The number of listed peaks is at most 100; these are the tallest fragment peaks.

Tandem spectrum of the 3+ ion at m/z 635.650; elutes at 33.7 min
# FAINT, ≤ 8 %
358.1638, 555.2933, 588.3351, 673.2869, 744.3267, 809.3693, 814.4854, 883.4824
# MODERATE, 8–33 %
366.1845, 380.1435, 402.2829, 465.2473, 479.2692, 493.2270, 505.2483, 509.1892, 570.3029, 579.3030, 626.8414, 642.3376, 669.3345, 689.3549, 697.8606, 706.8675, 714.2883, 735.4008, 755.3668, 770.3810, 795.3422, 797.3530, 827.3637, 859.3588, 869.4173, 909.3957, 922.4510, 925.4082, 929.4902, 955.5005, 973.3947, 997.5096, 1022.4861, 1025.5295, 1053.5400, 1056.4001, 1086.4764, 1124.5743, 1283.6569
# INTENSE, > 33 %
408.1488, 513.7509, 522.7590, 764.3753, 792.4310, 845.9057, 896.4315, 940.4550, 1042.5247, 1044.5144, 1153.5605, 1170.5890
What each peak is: y_5 = 669.3345 | y_6 +T = 770.3810 | y_7 +K(cam) = 955.5005 | y_8 +S = 1042.5247 | y_9 +Q = 1170.5890 | y_10 +I = 1283.6569 | y_10^2 = 642.3376 | y_11^2 +E = 706.8675 | y_12^2 +D = 764.3753 | y_13^2 +Y = 845.9057 | y_14^2 +T = 896.4315 | b_4 = 493.2270 | y_9-17 = 1153.5605 | y_11-18^2 = 697.8606 | y_12-18^2 = 755.3668 | internal DEI = 358.1638 | internal TYDE = 509.1892
Best match: LTYDEIQSK(cam)TYMEVK
Estimated confidence: high
Molecular formula: C84H133N19O29S | Theoretical neutral mass: 1903.9237 Da | Bonds covered: 10 of 14 | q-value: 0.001 | Observed mass: 1903.928 Da

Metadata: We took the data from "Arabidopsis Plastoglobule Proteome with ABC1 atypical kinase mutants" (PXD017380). Sampled organism(s): Arabidopsis thaliana. Experimental condition: strain: Col-0; time: 2.5 weeks growth; medium: soil, 16 hour photoperiod. Enzymatic digestion was performed using trypsin. MS used: Q Exactive.